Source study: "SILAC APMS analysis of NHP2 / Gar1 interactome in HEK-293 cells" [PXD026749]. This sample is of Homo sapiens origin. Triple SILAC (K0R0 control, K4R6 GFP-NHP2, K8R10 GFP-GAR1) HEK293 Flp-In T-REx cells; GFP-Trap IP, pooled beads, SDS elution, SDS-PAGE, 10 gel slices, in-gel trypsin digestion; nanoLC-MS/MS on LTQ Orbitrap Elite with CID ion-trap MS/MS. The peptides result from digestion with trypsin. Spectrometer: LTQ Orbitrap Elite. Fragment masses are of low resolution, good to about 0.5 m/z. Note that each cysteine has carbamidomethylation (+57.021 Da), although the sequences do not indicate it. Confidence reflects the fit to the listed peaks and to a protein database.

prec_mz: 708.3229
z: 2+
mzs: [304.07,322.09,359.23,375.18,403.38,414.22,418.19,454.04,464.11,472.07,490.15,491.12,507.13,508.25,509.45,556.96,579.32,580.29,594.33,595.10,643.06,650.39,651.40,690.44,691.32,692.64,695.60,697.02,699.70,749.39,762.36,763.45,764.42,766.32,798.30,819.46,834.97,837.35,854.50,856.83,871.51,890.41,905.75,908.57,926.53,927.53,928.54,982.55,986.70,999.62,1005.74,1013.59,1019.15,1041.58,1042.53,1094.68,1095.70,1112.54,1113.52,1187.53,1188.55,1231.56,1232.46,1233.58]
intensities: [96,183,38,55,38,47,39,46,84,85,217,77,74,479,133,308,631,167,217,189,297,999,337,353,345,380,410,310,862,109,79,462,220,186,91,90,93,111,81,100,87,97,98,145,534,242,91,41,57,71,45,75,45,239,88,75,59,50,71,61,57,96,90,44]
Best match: MGDADYLAAWHR[+10.0083]
Certainty: high, 99%
Next best: n/a
Chemical formula: C56[13C]6H88N14[15N]4O18S
Precursor error: -1.1 ppm
Cleavages seen: 10 of 11
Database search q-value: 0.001
Source protein: Protein deacetylase HDAC6 (HDAC6, Q9UBN7)
Location: 710-721
Precursor neutral mass: 1414.631 Da
Residues whose order the peaks leave open: G2-D3
Fragment ions: 322.09 (y2), 508.25 (y3), 579.32 (y4), 650.39 (y5), 763.45 (y6), 926.53 (y7), 464.11 (y7++), 1041.58 (y8), 1112.54 (y9), 556.96 (y9++), 643.06 (y11++), 304.07 (b3), 375.18 (b4), 490.15 (b5), 766.32 (b7), 837.35 (b8), 1231.56 (b11), 890.41 (b9-H2O), 699.70 (precursor-H2O++), 491.12 (b5 isotope), 509.45 (y3 isotope), 580.29 (y4 isotope), 651.40 (y5 isotope), 764.42 (y6 isotope), 927.53 (y7 isotope), 1042.53 (y8 isotope), 1232.46 (b11 isotope)